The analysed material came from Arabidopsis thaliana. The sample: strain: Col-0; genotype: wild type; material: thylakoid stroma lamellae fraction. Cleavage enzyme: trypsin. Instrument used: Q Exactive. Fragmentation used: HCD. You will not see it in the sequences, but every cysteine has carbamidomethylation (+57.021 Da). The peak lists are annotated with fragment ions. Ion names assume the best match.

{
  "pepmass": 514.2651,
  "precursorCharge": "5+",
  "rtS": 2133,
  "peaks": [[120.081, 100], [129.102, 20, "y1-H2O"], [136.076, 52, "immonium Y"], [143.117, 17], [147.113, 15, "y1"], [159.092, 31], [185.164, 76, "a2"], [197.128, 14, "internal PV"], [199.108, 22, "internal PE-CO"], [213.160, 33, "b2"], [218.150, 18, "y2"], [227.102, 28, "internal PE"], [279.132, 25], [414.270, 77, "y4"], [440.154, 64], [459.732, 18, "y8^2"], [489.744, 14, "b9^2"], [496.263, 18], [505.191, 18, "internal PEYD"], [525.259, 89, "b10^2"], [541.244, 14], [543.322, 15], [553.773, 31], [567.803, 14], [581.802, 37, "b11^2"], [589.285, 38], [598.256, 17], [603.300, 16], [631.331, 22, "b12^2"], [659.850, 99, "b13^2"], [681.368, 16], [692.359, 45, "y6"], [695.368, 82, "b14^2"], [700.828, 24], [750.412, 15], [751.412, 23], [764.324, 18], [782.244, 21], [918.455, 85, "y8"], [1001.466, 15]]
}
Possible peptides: {"LVAYHEAGHALVGALM(+15.99)PEYDPVAK": 0.99}
PTMs: oxidation on M16 | Formula: C117H179N29O34S | Theoretical neutral mass: 2566.2890 Da | Backbone bonds with an ion: 12 of 23 | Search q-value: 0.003 | Observed mass: 2566.289 Da | Order taken from the database: L1-V2, A3-H9, L15-M16, P17-E18, Y19-D20, P21-V22